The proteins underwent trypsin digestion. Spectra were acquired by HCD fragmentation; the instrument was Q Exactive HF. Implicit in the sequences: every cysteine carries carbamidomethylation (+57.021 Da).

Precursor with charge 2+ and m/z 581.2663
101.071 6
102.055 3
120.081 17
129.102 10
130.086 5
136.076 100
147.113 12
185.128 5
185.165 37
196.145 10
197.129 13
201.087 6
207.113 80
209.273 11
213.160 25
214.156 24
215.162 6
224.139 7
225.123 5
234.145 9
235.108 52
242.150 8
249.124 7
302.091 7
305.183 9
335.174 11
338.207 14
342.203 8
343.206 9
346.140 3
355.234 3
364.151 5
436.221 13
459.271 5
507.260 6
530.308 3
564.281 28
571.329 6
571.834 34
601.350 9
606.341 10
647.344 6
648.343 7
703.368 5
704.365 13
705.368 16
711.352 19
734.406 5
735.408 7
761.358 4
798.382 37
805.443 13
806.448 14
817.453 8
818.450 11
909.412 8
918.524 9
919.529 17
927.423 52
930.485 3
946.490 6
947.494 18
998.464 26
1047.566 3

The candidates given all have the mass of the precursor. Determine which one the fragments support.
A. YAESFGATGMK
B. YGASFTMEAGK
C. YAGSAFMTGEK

The answer is YAESFGATGMK, option A. Compare the matched b and y ions: 11 for A, 2 for B and 4 for C.

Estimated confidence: 99%
Fragment ions: 136.076 immonium Y, 207.113 a2+, 235.108 b2+, 927.423 y9+, 798.382 y8+, 564.281 y6+, 998.464 y10+, 711.352 y7+, 120.081 immonium F, 436.221 y4+, 147.113 y1+, 335.174 y3+, 129.102 y1-H2O+, 909.412 y9-H2O+, 507.260 y5+, 201.087 internal-AE, 364.151 b3+, 130.086 y1-NH3+, 102.055 immonium E, 346.140 b3-H2O+